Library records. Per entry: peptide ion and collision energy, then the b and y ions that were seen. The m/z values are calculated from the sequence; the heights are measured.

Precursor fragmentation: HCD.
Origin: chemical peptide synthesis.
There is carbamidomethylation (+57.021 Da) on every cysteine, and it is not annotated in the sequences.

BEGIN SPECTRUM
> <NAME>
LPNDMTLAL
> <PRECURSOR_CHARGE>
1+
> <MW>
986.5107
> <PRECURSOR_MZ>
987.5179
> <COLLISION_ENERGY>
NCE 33
  peak_mz         I       Ion
=============================
   203.14        49        y2
   211.14       244        b2
   325.19       177        b3
   440.21      1000        b4
   571.25       358        b5
   672.30       685        b6
   785.39       158        b7
   856.42       122        b8
   874.43        97        y8
END SPECTRUM

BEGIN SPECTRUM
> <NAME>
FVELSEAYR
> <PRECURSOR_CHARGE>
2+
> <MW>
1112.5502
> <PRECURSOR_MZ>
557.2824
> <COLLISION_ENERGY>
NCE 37
  peak_mz         I       Ion
=============================
   175.12       252        y1
   247.14       393        b2
   313.15         8      y5²⁺
   338.18        63        y2
   376.19       109        b3
   409.22       262        y3
   489.27         5        b4
   538.26       124        y4
   625.29       565        y5
   738.38       501        y6
   867.42      1000        y7
   966.49        96        y8
END SPECTRUM

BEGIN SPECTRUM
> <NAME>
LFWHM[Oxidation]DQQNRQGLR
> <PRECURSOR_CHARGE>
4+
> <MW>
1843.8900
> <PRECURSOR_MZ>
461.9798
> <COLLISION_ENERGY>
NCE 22
  peak_mz         I       Ion
=============================
   175.12        17        y1
   261.16        67        b2
   292.65         8      b4²⁺
   372.22        10      y6²⁺
   436.25        34      y7²⁺
   466.89       156     y11³⁺
   500.28        57      y8²⁺
   528.92      1000     y12³⁺
   557.79        32      y9²⁺
   577.94       772     y13³⁺
   584.30        10        b4
   631.31       104     y10²⁺
   699.84        86     y11²⁺
END SPECTRUM

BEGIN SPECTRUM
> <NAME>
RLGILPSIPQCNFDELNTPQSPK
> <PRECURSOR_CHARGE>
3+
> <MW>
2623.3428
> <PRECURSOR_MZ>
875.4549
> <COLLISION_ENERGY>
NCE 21
  peak_mz         I       Ion
=============================
   147.11        11        y1
   244.17       105        y2
   270.19         9        b2
   331.20        64        y3
   425.78        16      b8²⁺
   440.30        50        b4
   474.31        11      b9²⁺
   538.33        22     b10²⁺
   553.38       236        b5
   556.31       268        y5
   618.35        59     b11²⁺
   638.31        20     y11²⁺
   657.36       109        y6
   675.37        38     b12²⁺
   695.34        16     y12²⁺
   737.47        71        b7
   748.91       144     b13²⁺
   771.40       173        y7
   775.35        46     y13²⁺
   806.42        50     b14²⁺
   850.55       934        b8
   870.94       130     b15²⁺
   884.48       100        y8
   887.91      1000     y15²⁺
   927.48        85     b16²⁺
   944.45        34     y16²⁺
   984.50        48     b17²⁺
  1013.53        79        y9
  1035.03       107     b18²⁺
  1036.49       119     y18²⁺
  1075.66        53       b10
  1093.03        17     y19²⁺
  1128.55       137       y10
  1147.58        16     b20²⁺
  1191.10        45     b21²⁺
  1235.69        16       b11
  1275.62        41       y11
  1389.66        46       y12
  1549.70        26       y13
  1774.81        26       y15
END SPECTRUM

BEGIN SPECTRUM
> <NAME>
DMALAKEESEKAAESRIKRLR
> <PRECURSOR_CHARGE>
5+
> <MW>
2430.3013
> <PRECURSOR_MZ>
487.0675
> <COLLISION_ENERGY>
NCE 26
  peak_mz         I       Ion
=============================
   175.12        43        y1
   247.07       825        b2
   310.21      1000      y7³⁺
   318.11       510        b3
   400.58       124     y10³⁺
   431.20        83        b4
   443.28       102     y11³⁺
   464.81       130      y7²⁺
   486.30        66     y12³⁺
   515.31       237     y13³⁺
   558.32       153     y14³⁺
   564.85        82      y9²⁺
   600.37       180     y10²⁺
   601.33       342     y15³⁺
   630.33        44        b6
   644.03       225     y16³⁺
   667.71       465     y17³⁺
   752.35       108     b14²⁺
END SPECTRUM